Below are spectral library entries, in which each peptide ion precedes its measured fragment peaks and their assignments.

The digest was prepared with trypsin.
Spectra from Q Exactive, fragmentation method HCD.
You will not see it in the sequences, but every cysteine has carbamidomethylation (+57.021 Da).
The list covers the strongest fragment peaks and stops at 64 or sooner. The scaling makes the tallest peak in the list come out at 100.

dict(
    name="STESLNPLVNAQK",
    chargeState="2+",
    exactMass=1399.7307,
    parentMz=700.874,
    mz_array=[98.0605, 101.0714, 102.0553, 116.0709, 129.1024, 130.0864, 136.0757, 143.0816, 147.1128, 161.0921, 171.0764, 173.1285, 183.1493, 189.0870, 199.0713, 201.1234, 211.1441, 212.1030, 213.0870, 217.0819, 228.1344, 231.0975, 257.1609, 258.1447, 266.1500, 272.1238, 275.1713, 282.1084, 300.1189, 310.2124, 312.1552, 314.1459, 315.1661, 318.1293, 325.1869, 346.2084, 353.1819, 369.1406, 381.1765, 385.2318, 386.1914, 387.1508, 405.1613, 424.2553, 426.1974, 443.2249, 460.2514, 464.2143, 472.2402, 482.2245, 490.2515, 495.2927, 500.2350, 559.3200, 609.3354, 623.3512, 672.4038, 752.4302, 769.4562, 866.4739, 883.4993, 996.5838, 1083.6156, 1212.6588],
    intensity_array=[4, 5, 22, 14, 10, 5, 3, 15, 11, 21, 46, 7, 7, 37, 10, 7, 8, 4, 5, 10, 7, 6, 4, 8, 3, 3, 7, 3, 33, 6, 8, 5, 6, 13, 9, 12, 5, 9, 4, 4, 3, 27, 13, 10, 4, 6, 39, 5, 6, 10, 5, 9, 9, 19, 4, 6, 6, 7, 100, 5, 44, 11, 16, 6],
    label=["", "Q immonium", "E immonium", "", "y(1)-18", "y(1)-17", "", "", "y(1)", "a(2)", "b(2)-18", "internal-SL-28", "internal-PL-28", "b(2)", "internal-ES-18", "internal-SL", "internal-PL", "internal-NP", "internal-TE-18", "internal-ES", "internal-LN", "internal-TE", "y(2)-18", "y(2)-17", "", "", "y(2)", "", "b(3)-18", "internal-PLV", "", "internal-NAQ", "internal-SLN", "b(3)", "internal-LNP", "y(3)", "", "", "", "y(7)^2", "", "b(4)-18", "b(4)", "internal-NPLV", "", "y(4)-17", "y(4)", "", "", "", "", "internal-PLVNA", "b(5)-18", "y(5)", "", "internal-PLVNAQ", "y(6)", "y(7)-17", "y(7)", "y(8)-17", "y(8)", "y(9)", "y(10)", "y(11)"]
)
How sure: 0.99

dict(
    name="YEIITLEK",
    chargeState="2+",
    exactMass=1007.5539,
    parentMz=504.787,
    mz_array=[70.0658, 72.0814, 73.0475, 84.0449, 84.0813, 86.0970, 87.0558, 91.0547, 91.0579, 101.0714, 102.0553, 110.0716, 119.0494, 120.0810, 129.0659, 129.1024, 130.0864, 136.0757, 143.1179, 147.0439, 147.1128, 149.0449, 167.0554, 171.1125, 175.1189, 187.1442, 197.1285, 199.1804, 200.1029, 202.0862, 207.1127, 215.1390, 227.1752, 235.1079, 240.1342, 243.1339, 244.0928, 247.1076, 258.1447, 260.1967, 265.1181, 276.1553, 293.1130, 310.2123, 326.1713, 328.2230, 344.1813, 356.6548, 359.0285, 389.2389, 400.9843, 406.1966, 413.1967, 418.9949, 423.2957, 439.2551, 457.2656, 486.7133, 490.2870, 585.3607, 603.3712, 716.4548, 827.4848, 845.4973],
    intensity_array=[5, 9, 2, 7, 8, 47, 2, 3, 5, 3, 7, 2, 4, 13, 2, 13, 6, 100, 4, 4, 12, 2, 3, 2, 2, 4, 3, 5, 2, 5, 3, 8, 4, 3, 3, 3, 2, 2, 7, 4, 39, 9, 25, 5, 3, 5, 3, 2, 2, 6, 3, 2, 3, 10, 2, 4, 4, 3, 14, 4, 10, 19, 2, 6],
    label=["", "", "", "E-18 immonium", "K-17 immonium", "L/I immonium", "", "", "", "", "E immonium", "", "", "", "", "y(1)-18", "y(1)-17", "Y immonium", "", "", "y(1)", "", "", "", "", "internal-IT-28", "internal-IT-18", "internal-II-28", "", "", "", "internal-IT", "internal-II", "", "", "internal-EI", "", "", "y(2)-18", "", "a(2)", "y(2)", "b(2)", "internal-IIT-18", "internal-TLE-18", "internal-IIT", "internal-TLE", "", "", "y(3)", "", "b(3)", "", "", "", "", "internal-EIIT", "", "y(4)", "y(5)-18", "y(5)", "y(6)", "y(7)-18", "y(7)"]
)
How sure: 0.99

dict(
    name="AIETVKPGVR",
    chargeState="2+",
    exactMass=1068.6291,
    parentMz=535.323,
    mz_array=[74.0606, 84.0448, 84.0813, 86.0969, 92.1376, 98.3908, 101.0712, 102.0553, 110.0714, 120.0809, 129.1023, 130.0862, 136.0755, 140.0704, 147.1127, 157.0972, 157.1334, 171.1490, 173.1284, 175.1189, 185.0921, 185.1283, 193.0971, 199.1440, 201.1231, 203.1024, 213.0868, 226.1182, 228.1706, 231.0972, 242.1494, 243.1336, 249.1596, 261.1560, 277.1543, 278.6821, 299.0617, 312.1551, 314.1706, 326.1711, 331.2081, 348.1826, 378.7403, 397.2083, 397.7168, 411.2350, 415.0364, 415.2184, 425.2511, 428.2613, 434.2556, 443.2610, 496.2769, 499.8035, 526.3158, 543.3259, 556.3563, 655.4241, 695.3570, 756.4722, 794.4255, 808.3732, 867.5050, 885.5144],
    intensity_array=[4, 4, 11, 52, 3, 3, 3, 7, 3, 4, 55, 3, 6, 3, 6, 3, 100, 3, 4, 16, 6, 54, 3, 3, 4, 12, 8, 3, 4, 12, 2, 3, 16, 3, 14, 5, 6, 4, 9, 2, 3, 9, 13, 11, 3, 6, 2, 7, 4, 50, 17, 31, 6, 7, 5, 3, 29, 19, 18, 30, 3, 3, 6, 48],
    label=["T immonium", "E-18 immonium", "K-17 immonium", "L/I immonium", "", "", "", "E immonium", "", "", "internal-GV-28", "", "", "", "", "internal-GV", "a(2)", "", "internal-TV-28", "y(1)", "", "b(2)", "", "", "internal-TV", "internal-ET-28", "internal-ET-18", "", "internal-VK", "internal-ET", "", "internal-IE", "", "", "", "y(5)^2", "", "", "b(3)", "", "y(3)", "", "y(7)^2", "b(4)-18", "", "y(4)-17", "", "b(4)", "", "y(4)", "y(8)-18^2", "y(8)^2", "b(5)-18", "y(9)^2", "precursor-18^2", "", "y(5)", "y(6)", "", "y(7)", "", "", "y(8)-18", "y(8)"]
)
How sure: 0.99

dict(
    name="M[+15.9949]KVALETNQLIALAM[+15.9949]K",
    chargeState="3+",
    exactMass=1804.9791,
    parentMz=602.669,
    mz_array=[129.1023, 132.0768, 147.1127, 157.1335, 171.1128, 173.1284, 175.1188, 185.1284, 186.0873, 199.1802, 204.1342, 212.1393, 213.0869, 216.0979, 219.0796, 226.0821, 230.1497, 232.1405, 235.1076, 243.1085, 243.1338, 256.1654, 263.1025, 276.1375, 285.1554, 294.1479, 298.2125, 301.1868, 327.1298, 344.1567, 365.1852, 369.2495, 375.2059, 403.2008, 414.2703, 443.2286, 446.2398, 452.2328, 460.7478, 478.2697, 485.3083, 507.7519, 516.2619, 524.3302, 549.3066, 559.3284, 574.2944, 593.3276, 598.3923, 621.8148, 662.3904, 688.3698, 702.3529, 711.4754, 722.3710, 771.4079, 775.4742, 789.4152, 797.4276, 887.4343, 903.4571, 1031.5173, 1145.5736, 1242.6232],
    intensity_array=[36, 10, 19, 20, 9, 14, 9, 36, 25, 15, 10, 17, 10, 20, 11, 12, 19, 23, 37, 22, 10, 18, 9, 34, 11, 50, 22, 26, 20, 15, 60, 12, 23, 12, 20, 14, 17, 23, 16, 43, 64, 13, 36, 9, 100, 32, 33, 8, 69, 48, 97, 37, 18, 26, 14, 16, 36, 19, 12, 11, 15, 23, 10, 16],
    label=["y(1)-18", "", "y(1)", "internal-AL-28", "internal-VA", "", "", "internal-AL", "", "", "", "b(2)-64", "", "internal-TN", "internal-AM[+15.9949]", "", "y(2)-64", "", "", "internal-NQ", "internal-LE", "internal-ALA", "", "b(2)", "", "y(2)", "internal-LIA", "y(3)-64", "", "internal-TNQ", "y(3)", "internal-IALA", "b(3)", "internal-ALAM[+15.9949]", "y(4)-64", "b(8)-18^2", "b(4)", "b(8)^2", "", "y(4)", "y(5)-64", "b(9)-17^2", "b(9)^2", "", "y(5)", "b(5)", "", "", "y(6)-64", "", "y(6)", "b(6)", "", "y(7)-64", "", "b(7)-18", "y(7)", "b(7)", "", "", "b(8)", "b(9)", "", ""]
)
How sure: 0.99